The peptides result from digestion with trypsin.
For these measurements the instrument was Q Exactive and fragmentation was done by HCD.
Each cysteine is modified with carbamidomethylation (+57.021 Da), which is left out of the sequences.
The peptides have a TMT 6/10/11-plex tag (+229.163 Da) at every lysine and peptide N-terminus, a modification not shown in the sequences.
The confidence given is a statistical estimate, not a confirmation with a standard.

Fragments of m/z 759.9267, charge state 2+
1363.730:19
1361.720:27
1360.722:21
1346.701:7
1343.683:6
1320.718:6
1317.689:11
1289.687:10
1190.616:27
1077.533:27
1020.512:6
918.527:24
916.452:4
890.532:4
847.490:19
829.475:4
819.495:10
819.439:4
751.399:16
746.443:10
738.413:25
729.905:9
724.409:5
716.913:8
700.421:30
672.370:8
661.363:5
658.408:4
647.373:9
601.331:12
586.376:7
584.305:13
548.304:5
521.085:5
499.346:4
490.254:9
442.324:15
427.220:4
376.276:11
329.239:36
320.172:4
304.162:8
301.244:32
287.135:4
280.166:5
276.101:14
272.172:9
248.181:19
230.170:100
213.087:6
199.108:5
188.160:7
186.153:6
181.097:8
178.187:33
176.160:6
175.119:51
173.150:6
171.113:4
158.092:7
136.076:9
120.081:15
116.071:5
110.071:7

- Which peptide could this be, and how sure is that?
  VIGSNFAPTVER
Chance of being right: 0.99

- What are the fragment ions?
  * 175.12 = y1
* 304.16 = y2
* 601.33 = y5
* 672.37 = y6
* 819.44 = y7
* 1020.51 = y9
* 1077.53 = y10
* 1190.62 = y11
* 329.24 = b1
* 442.32 = b2
* 499.35 = b3
* 586.38 = b4
* 700.42 = b5
* 847.49 = b6
* 918.53 = b7
* 158.09 = y1-NH3
* 287.14 = y2-NH3
* 584.31 = y5-NH3
* 916.45 = y8-NH3
* 829.48 = b6-H2O
* 301.24 = a1
* 819.50 = a6
* 890.53 = a7
* 171.11 = int IG
* 181.10 = int PT-H2O
* 199.11 = int PT
* 427.22 = int PTVE
* 120.08 = immonium F
* 230.17 = tag ion